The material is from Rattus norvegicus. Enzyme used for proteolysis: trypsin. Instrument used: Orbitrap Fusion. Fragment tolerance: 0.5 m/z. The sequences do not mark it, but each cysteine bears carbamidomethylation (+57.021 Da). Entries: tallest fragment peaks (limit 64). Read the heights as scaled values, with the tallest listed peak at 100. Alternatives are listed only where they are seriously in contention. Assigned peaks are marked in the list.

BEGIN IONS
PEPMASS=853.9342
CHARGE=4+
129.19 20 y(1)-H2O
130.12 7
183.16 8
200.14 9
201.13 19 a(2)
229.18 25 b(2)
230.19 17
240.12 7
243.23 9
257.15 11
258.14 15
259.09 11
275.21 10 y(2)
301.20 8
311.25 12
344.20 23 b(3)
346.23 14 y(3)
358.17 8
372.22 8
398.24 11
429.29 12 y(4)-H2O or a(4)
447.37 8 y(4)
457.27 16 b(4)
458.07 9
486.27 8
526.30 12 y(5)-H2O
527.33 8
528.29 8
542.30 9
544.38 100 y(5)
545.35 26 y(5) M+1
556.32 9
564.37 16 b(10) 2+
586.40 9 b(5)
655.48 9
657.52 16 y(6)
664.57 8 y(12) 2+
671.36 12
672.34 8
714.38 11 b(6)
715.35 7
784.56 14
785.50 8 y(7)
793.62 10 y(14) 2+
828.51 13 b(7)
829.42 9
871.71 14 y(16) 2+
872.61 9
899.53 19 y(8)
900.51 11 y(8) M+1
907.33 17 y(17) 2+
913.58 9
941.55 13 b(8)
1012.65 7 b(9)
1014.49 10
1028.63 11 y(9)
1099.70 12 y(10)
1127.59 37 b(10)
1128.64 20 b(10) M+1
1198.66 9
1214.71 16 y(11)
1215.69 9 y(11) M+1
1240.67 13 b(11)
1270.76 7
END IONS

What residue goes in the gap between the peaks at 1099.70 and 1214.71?
The two peaks differ by 115.01; this matches aspartate (D), residue mass 115.03.

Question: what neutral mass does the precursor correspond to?
Result 3411.708 Da; calc: (m/z − 1.00728) × 4.

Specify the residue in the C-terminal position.
Lysine [K].

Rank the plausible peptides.
IDDLEKNIADLMTQAGVEELDAENKIPTAQK
Conf.: 99%

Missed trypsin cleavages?
2 altogether: after K6 and K25.